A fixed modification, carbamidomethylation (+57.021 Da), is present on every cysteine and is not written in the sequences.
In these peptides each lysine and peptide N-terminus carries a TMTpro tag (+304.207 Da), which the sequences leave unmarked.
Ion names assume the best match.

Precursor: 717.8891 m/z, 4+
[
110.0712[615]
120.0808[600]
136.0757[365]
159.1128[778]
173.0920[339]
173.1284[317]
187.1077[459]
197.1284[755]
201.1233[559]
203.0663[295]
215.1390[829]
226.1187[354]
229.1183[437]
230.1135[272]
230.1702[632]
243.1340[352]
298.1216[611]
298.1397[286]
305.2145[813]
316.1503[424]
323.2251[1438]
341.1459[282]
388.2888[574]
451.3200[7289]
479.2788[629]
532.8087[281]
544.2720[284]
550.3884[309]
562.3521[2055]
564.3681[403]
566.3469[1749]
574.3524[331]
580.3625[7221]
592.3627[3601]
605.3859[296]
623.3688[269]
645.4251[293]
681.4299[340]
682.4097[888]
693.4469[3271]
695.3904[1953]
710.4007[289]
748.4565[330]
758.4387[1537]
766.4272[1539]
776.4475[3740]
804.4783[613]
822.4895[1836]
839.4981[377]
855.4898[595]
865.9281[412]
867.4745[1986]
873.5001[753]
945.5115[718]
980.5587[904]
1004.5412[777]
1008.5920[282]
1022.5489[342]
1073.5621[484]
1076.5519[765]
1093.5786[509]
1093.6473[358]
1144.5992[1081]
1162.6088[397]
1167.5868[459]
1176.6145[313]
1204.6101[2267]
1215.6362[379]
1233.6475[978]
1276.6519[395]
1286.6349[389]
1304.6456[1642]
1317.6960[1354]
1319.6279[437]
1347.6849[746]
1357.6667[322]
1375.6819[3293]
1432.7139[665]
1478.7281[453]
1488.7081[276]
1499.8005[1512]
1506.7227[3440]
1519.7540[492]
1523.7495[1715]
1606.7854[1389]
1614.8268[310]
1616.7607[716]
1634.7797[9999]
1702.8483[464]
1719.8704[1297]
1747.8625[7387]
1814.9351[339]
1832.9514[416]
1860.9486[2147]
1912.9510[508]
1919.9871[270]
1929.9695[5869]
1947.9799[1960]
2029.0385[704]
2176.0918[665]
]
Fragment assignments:
y1: 451.3200
y2: 580.3625
y3: 693.4469
y4: 822.4895
y6: 1008.5920
b8: 1167.5868
b9: 1304.6456
b10: 1375.6819
b11: 1506.7227
b12: 1634.7797
b13: 1747.8625
b14: 1860.9486
b15: 1947.9799
b17: 2176.0918
y2-H2O: 562.3521
y4-H2O: 804.4783
b9-H2O: 1286.6349
b10-H2O: 1357.6667
b11-H2O: 1488.7081
b12-H2O: 1616.7607
b13-NH3++: 865.9281
b15-H2O: 1929.9695
b16-H2O: 2029.0385
a2: 479.2788
a3: 592.3627
a9: 1276.6519
a10: 1347.6849
a11: 1478.7281
a12: 1606.7854
a13: 1719.8704
a14: 1832.9514
a15: 1919.9871
internal-SV-CO: 159.1128
internal-SL-CO: 173.1284
internal-SV: 187.1077
internal-SL: 201.1233
internal-EI-CO: 215.1390
internal-LD: 229.1183
internal-EI: 243.1340
internal-SLD-H2O: 298.1397
internal-SLD: 316.1503
immonium H: 110.0712
immonium F: 120.0808
cleaved tag: 305.2145
Sequences that fit:
- DSLDPSFTHAMQLLSVEIEK, probability 0.99
Modifications: only the fixed ones; Monoisotopic mass: 2867.5236 Da; Error: +1.3 ppm; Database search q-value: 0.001; Source protein: KH domain-containing, RNA-binding, signal transduction-associated protein 1 (Khdrbs1, Q91V33); Protein positions: 112-131; Order not shown by the fragments: D1-T8

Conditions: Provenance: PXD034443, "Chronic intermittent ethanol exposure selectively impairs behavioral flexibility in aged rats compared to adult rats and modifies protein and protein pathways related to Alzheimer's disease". Organism(s): Rattus norvegicus. Conditions of this sample: material: hippocampus; time: young adult (8 weeks old at start); tmt mix: ethanol gavage and water gavage rats; fraction: 7. Proteins were subjected to digestion with trypsin. Acquisition was done on Q Exactive HF.